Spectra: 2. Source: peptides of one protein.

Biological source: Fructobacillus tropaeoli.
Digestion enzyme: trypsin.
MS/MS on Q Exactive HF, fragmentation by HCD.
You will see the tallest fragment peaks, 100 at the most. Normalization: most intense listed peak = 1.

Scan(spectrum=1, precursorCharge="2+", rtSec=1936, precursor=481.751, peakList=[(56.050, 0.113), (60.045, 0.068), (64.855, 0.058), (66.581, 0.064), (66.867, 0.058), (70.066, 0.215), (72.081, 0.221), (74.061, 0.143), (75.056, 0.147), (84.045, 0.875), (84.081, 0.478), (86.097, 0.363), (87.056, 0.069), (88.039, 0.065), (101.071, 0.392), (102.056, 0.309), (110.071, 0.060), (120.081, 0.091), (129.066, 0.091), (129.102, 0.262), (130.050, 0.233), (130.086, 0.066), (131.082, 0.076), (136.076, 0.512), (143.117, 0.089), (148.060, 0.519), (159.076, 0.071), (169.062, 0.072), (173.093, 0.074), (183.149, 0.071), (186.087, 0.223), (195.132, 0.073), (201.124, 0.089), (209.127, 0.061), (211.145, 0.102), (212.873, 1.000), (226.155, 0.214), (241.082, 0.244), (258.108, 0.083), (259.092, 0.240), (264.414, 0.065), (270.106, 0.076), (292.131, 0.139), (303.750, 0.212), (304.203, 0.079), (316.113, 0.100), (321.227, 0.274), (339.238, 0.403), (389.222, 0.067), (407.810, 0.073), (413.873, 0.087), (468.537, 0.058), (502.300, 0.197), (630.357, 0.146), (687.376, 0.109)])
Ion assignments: 148.06 -> y1 +E; 226.16 -> b2 +KP; 339.24 -> b3 +I; 502.30 -> b4 +Y; 630.36 -> b5 +Q; 687.38 -> b6 +G; 130.05 -> y1-H2O; 258.11 -> y2-H2O; 259.09 -> y2-NH3; 316.11 -> y3-NH3; 209.13 -> b2-NH3; 321.23 -> b3-H2O; 70.07 -> immonium P; 84.05 -> immonium E-H2O; 84.08 -> immonium K-NH3; 86.10 -> immonium L/I; 101.07 -> immonium Q; 102.06 -> immonium E; 136.08 -> immonium Y
Top candidate: KPIYQGQE
Estimated probability: 0.99

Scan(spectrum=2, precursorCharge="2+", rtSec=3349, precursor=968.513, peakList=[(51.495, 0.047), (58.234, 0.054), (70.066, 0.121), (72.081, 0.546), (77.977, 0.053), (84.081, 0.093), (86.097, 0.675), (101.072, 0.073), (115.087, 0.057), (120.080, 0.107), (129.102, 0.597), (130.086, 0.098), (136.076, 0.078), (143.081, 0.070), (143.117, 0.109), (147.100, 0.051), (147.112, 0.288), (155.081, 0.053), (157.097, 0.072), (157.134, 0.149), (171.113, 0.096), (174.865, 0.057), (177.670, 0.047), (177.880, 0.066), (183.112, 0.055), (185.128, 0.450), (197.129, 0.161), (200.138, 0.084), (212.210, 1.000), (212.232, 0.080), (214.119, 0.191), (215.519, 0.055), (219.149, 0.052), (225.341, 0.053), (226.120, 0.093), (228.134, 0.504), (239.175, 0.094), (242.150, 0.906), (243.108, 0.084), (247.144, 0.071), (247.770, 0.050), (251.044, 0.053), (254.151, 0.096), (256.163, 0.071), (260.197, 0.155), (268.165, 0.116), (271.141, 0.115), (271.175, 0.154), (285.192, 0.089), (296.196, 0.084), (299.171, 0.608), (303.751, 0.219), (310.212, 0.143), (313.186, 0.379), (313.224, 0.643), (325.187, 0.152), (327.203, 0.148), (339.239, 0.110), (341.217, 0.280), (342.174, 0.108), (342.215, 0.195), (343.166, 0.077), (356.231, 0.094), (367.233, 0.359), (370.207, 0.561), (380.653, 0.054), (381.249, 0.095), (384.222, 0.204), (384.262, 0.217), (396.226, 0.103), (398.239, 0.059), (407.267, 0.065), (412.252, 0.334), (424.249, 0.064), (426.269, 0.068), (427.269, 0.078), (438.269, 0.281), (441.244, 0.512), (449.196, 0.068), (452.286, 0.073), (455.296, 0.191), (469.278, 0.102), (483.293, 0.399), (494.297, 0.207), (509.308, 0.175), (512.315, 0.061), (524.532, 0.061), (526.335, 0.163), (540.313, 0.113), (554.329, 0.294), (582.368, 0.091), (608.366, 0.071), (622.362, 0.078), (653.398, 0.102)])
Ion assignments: 147.11 -> y1 +K; 260.20 -> y2 +I; 407.27 -> y3 +F; 494.30 -> y4 +S; 622.36 -> y5 +Q; 185.13 -> b2 +LA; 242.15 -> b3 +G; 341.22 -> b4 +V; 412.25 -> b5 +A; 483.29 -> b6 +A; 554.33 -> b7 +A; 653.40 -> b8 +V; 129.10 -> y1-H2O; 130.09 -> y1-NH3; 157.13 -> a2; 313.22 -> a4; 384.26 -> a5; 455.30 -> a6; 526.34 -> a7; 214.12 -> internal-AAA; 228.13 -> internal-AGV; 299.17 -> internal-AGVA; 313.19 -> internal-VAAA; 70.07 -> immonium P; 72.08 -> immonium V; 84.08 -> immonium K-NH3; 86.10 -> immonium L/I; 101.07 -> immonium Q; 120.08 -> immonium F; 136.08 -> immonium Y
Top candidate: LAGVAAAVEGPQSYQSFIK
Estimated probability: 0.99

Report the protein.
tRNA(Met) cytidine acetate ligase (tmcAL, A0ABN9YTZ1).

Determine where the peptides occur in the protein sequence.
LAGVAAAVEGPQSYQSFIK (266-284), KPIYQGQE (386-393).

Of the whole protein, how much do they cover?
Out of 393 residues, 27; that is 7%.